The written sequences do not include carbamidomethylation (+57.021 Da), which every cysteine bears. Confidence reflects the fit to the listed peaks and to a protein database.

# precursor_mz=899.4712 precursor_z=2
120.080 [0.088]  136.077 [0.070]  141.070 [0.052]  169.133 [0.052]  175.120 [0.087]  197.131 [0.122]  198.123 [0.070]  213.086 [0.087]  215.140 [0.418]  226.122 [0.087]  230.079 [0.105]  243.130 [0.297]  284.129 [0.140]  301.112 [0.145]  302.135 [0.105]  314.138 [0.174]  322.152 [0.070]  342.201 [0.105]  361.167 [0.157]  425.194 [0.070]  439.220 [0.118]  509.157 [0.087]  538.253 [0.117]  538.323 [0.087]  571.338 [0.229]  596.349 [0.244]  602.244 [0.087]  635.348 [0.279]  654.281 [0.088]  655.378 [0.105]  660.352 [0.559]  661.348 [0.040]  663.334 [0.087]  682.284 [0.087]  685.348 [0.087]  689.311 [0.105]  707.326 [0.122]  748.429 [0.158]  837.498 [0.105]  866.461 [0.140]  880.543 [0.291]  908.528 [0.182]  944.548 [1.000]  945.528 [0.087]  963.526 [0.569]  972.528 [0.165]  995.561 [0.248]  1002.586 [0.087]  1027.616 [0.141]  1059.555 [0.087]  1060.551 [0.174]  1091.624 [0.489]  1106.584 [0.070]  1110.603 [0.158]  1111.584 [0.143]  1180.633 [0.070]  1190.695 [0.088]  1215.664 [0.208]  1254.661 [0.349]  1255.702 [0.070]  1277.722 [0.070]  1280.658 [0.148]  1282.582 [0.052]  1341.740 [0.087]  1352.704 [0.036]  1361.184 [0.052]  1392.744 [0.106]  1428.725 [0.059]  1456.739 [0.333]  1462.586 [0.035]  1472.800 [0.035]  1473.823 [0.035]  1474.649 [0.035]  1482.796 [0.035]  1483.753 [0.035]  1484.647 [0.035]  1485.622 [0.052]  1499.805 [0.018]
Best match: EIVDSYFPVILDM(+15.99)IK
Match probability: 0.99
Calculated mass: 1796.9270 Da
Precursor mass error: +0.5 ppm
Backbone bonds with an ion: 7 of 14
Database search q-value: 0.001
Marked peaks: 120.080: Imm-F, 136.077: Imm-Y, 215.140: a2+, 243.130: b2+, 302.135: internal VDS, 342.201: b3+, 439.220: b4-H2O+, 538.323: internal PVILD, 635.348: y5+, 689.311: b6-H2O+, 707.326: b6+, 748.429: y6+, 944.548: y8+, 1027.616: y9-CH4SO+, 1091.624: y9+, 1254.661: y10+, 1392.744: y12-CH4SO+, 1456.739: y12+

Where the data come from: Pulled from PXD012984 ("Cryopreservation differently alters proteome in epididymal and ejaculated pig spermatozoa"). The sample is from Sus scrofa domesticus. Experimental condition: material: spermatozoa. Protease for the digest: trypsin. The instrument used was TripleTOF 5600.